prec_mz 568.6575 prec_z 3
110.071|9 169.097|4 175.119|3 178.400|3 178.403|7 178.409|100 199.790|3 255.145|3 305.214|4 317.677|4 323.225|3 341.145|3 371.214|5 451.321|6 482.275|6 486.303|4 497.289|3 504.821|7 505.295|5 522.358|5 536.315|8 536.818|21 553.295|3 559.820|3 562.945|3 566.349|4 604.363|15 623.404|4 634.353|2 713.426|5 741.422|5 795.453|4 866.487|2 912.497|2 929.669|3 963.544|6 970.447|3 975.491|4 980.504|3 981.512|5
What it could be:
* [+304.2071]-AEVHPAGDTAK[+304.2071] (confidence 99%)
Mods: a TMTpro tag on the N-terminus and a TMTpro tag on K11; Elemental formula: C62[13C]14H124N16[15N]4O23; Explained intensity: 29%; Bond coverage: 8 of 10; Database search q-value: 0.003; Protein: Golgin subfamily B member 1 (GOLGB1, Q14789); Position in protein: 1701-1711; Order not shown by the fragments: A1-E2, G7-D8
Fragment annotation: 451.321: y1, 522.358: y2, 623.404: y3, 795.453: y5, 866.487: y6, 963.544: y7, 482.275: y7++, 505.295: b2, 604.363: b3, 741.422: b4, 371.214: b4++, 713.426: a4, 341.145: PAGD internal, 110.071: Imm-H, 305.214: tag ion

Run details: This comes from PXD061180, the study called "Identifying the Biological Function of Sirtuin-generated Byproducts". The sample comes from Homo sapiens. Recorded for this sample: strain: HCT116; material: cell lysate; extract: soluble fraction after 48-58 °C heat gradient; multiplexed treatments: water control, O-acetyl-ADP-ribose, ADP-ribose, nicotinamide, NAD, AMP (1 mM each). The proteins had been digested by trypsin. Instrument: Orbitrap Fusion Lumos (fragmentation by HCD).